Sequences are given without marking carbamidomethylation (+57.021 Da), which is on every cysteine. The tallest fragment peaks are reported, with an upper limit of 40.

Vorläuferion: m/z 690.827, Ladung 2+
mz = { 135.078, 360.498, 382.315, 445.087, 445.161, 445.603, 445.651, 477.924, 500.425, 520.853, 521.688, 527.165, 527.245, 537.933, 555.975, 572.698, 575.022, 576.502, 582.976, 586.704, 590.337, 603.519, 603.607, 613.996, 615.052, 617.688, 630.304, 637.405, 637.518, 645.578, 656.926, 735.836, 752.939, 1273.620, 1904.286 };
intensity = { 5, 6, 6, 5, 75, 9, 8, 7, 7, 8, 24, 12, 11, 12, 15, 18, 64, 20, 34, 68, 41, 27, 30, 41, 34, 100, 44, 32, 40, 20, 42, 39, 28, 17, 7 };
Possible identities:
- EDEAIEAYLAEK (prob. 60%)
- other (prob. 40%)
Measured neutral mass: 1379.639 Da
Annotated peaks: 445.161 -> b4

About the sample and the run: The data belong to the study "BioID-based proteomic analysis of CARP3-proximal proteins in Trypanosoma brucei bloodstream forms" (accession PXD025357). organism=Trypanosoma brucei. The sample: material: cells; time: bloodstream form. The protease used was trypsin. Mass spectrometer: Q Exactive. Fragment m/z values are singly charged equivalents where a charge could be assigned, and as recorded otherwise.